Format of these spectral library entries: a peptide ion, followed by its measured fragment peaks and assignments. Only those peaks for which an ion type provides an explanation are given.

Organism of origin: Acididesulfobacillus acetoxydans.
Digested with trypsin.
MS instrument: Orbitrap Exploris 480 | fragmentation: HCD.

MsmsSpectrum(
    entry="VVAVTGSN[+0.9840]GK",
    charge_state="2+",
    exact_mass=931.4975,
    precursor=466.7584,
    ms2=[(734.372, 10000, "y_8"), (171.150, 9891, "a_2"), (199.145, 5521, "b_2"), (564.265, 4656, "y_6"), (129.103, 2580, "y_1-H2O"), (663.333, 2429, "y_7"), (204.135, 2310, "y_2"), (270.183, 2217, "b_3"), (463.217, 1771, "y_5"), (147.114, 1518, "y_1"), (319.163, 1448, "y_3"), (833.440, 1155, "y_9"), (546.253, 1072, "y_6-H2O"), (143.119, 1008, "internal VA-CO"), (171.114, 938, "internal VA"), (130.087, 856, "y_1-NH3"), (361.135, 707, "internal TGSN[+0.9840]"), (406.192, 629, "y_4")]
)
Chance of being right: 99%

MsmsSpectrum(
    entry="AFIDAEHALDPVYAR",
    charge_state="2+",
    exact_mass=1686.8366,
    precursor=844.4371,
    ms2=[(605.342, 10000, "y_5"), (904.492, 2230, "y_8"), (110.072, 2107, "immonium H"), (120.082, 2008, "immonium F"), (833.454, 1898, "y_7"), (1041.553, 1744, "y_9"), (1083.517, 1561, "b_10"), (175.120, 1480, "y_1"), (219.114, 1480, "b_2"), (191.119, 1369, "a_2"), (136.076, 1008, "immonium Y"), (720.372, 869, "y_6"), (521.285, 863, "y_9++"), (784.365, 786, "b_7"), (209.105, 750, "internal HA")]
)
Chance of being right: 90%

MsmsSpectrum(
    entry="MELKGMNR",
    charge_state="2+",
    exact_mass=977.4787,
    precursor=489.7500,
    ms2=[(477.226, 10000, "y_4"), (718.408, 7269, "y_6"), (605.322, 6841, "y_5"), (261.092, 5981, "b_2"), (233.097, 3700, "a_2"), (175.120, 3688, "y_1"), (415.223, 2803, "y_7-H2O++"), (104.053, 2736, "immonium M"), (359.707, 2702, "y_6++"), (847.444, 1948, "y_7"), (303.166, 1613, "y_5++"), (186.126, 1552, "internal KG"), (242.188, 1096, "internal LK")]
)
Chance of being right: 99%